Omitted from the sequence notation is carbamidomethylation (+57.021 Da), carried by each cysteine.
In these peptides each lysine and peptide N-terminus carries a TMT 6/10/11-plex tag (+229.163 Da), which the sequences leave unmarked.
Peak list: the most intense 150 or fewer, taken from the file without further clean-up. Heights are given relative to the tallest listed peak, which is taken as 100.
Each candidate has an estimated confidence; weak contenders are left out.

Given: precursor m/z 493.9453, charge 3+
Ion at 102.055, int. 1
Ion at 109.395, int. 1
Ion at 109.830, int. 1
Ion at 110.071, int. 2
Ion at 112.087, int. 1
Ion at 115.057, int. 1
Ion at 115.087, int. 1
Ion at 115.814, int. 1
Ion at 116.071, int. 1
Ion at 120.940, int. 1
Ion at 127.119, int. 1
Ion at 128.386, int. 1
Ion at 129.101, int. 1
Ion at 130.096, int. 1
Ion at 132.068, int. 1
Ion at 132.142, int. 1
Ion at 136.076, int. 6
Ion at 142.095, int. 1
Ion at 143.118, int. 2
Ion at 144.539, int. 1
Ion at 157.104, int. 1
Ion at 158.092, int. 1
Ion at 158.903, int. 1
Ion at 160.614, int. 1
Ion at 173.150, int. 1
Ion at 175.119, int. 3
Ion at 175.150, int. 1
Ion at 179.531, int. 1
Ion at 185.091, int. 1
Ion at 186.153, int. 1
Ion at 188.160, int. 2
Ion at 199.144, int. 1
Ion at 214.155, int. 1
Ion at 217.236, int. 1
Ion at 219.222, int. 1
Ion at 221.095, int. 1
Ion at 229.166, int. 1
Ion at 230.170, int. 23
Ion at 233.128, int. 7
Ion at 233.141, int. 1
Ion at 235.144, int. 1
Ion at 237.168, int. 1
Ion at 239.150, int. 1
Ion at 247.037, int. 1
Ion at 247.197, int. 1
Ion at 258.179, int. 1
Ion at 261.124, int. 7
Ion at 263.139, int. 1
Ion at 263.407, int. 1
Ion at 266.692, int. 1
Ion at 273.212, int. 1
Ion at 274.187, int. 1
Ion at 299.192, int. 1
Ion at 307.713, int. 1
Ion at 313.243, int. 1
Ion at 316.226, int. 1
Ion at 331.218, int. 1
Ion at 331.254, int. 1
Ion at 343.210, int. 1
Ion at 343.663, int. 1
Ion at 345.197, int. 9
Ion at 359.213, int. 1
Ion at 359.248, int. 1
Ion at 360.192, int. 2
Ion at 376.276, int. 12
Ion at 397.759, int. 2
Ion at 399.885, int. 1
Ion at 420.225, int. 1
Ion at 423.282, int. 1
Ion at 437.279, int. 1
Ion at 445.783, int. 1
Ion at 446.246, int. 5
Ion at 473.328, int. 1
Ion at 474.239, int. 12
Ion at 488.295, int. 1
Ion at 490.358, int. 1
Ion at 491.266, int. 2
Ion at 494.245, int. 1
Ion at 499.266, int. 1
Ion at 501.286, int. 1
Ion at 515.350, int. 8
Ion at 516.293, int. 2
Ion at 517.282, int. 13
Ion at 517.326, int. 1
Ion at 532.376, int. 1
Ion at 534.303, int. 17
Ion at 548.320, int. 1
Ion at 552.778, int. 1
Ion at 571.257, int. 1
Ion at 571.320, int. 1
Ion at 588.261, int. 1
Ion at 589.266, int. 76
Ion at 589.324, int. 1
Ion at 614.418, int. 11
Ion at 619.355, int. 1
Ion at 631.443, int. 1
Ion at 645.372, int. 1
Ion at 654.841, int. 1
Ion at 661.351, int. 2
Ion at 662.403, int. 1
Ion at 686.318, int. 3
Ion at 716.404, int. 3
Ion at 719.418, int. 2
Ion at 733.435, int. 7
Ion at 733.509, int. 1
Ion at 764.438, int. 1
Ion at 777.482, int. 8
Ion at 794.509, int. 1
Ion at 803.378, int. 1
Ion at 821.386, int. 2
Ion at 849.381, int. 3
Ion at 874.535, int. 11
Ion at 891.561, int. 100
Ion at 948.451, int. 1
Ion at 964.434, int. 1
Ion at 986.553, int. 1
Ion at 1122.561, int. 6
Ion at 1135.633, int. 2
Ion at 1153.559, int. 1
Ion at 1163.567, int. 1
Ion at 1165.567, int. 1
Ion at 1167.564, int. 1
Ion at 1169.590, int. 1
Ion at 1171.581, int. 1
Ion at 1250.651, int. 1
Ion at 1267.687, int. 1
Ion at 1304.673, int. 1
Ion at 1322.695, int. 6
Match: DEDPYVRK [confident]
Formula: C60[13C]8H108N14[15N]2O20; Calculated mass: 1478.8135 Da; Share of listed intensity explained: 73%; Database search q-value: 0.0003; Observed mass: 1478.814 Da; Order not fixed by the main ion series: none
Ions assigned: 102.055 immonium E | 112.087 immonium R-NH3 | 127.119 reporter ion | 136.076 immonium Y | 230.170 tag ion | 233.128 PY-CO internal | 235.144 YV-CO internal | 258.179 y2-NH3++ | 261.124 PY internal | 263.139 YV internal | 266.692 y2++ | 307.713 y3-NH3++ | 316.226 y3++ | 345.197 b1 | 359.248 y1-NH3 | 360.192 PYV internal | 376.276 y1 | 397.759 y4++ | 446.246 a2 | 474.239 b2 | 515.350 y2-NH3 | 516.293 PYVR internal | 532.376 y2 | 552.778 b7++ | 571.257 b3-H2O | 589.266 b3 | 614.418 y3-NH3 | 631.443 y3 | 686.318 b4 | 777.482 y4-NH3 | 794.509 y4 | 821.386 a5 | 849.381 b5 | 874.535 y5-NH3 | 891.561 y5 | 948.451 b6 | 1135.633 y7

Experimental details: The sample comes from Homo sapiens. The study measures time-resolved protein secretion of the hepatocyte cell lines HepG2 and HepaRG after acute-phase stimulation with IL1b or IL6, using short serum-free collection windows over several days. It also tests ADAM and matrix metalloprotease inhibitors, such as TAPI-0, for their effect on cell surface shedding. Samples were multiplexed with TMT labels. Conditions of this sample: material: secretome (cell culture supernatant). Proteins were digested with trypsin. Data acquired on Q Exactive.